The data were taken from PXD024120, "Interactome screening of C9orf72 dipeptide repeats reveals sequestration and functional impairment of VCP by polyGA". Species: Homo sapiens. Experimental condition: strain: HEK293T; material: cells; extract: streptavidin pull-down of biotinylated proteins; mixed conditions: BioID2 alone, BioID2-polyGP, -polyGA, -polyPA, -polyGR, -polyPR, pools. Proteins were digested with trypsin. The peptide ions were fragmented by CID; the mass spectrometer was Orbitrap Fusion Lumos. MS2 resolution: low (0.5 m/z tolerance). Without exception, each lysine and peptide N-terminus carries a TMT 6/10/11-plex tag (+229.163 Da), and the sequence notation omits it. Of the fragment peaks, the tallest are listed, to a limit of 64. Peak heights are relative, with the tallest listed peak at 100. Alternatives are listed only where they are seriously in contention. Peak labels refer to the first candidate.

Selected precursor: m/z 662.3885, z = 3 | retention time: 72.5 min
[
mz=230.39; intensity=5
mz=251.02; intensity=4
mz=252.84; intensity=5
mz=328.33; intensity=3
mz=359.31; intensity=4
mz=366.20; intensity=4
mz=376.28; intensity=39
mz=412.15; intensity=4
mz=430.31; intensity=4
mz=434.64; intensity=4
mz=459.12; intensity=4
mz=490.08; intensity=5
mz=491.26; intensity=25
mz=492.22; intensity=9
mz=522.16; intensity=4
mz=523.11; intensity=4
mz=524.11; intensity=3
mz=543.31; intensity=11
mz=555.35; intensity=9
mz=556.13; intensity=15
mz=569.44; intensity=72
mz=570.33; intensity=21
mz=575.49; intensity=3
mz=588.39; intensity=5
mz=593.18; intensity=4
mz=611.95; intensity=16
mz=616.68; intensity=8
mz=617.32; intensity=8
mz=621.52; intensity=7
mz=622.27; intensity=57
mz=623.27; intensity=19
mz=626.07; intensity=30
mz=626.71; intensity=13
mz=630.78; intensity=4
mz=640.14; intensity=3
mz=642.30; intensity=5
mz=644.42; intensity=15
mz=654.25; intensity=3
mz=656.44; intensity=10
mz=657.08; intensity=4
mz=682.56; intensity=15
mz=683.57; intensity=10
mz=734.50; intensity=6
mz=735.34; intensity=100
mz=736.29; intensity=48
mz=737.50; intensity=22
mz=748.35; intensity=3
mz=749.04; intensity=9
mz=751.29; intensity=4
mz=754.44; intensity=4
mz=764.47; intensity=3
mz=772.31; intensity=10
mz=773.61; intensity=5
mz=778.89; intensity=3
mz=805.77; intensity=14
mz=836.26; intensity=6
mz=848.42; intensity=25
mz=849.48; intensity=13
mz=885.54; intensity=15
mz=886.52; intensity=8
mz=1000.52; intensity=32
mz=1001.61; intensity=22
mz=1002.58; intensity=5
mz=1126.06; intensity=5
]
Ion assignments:
y1 376.28
y2 491.26
y3 622.27
y4 735.34
y5 848.42
b2 430.31
b3 543.31
b4 644.42
b5 772.31
b6 885.54
b7 1000.52
b8++ 569.44
b9++ 626.07
b10++ 682.56
b12++ 805.77
b2-H2O 412.15
b5-H2O 754.44
precursor-H2O+++ 656.44
y2 iso1 492.22
y3 iso1 623.27
y4 iso1 736.29
y5 iso1 849.48
b6 iso1 886.52
b7 iso1 1001.61
Shortlist: {"SILTQIDHILMDK": 0.99}
Elemental formula: C83[13C]8H155N19[15N]2O25S
Precursor error: +0.2 ppm
Explained intensity: 70%
Bonds covered: 11 of 12
Taxon: Homo sapiens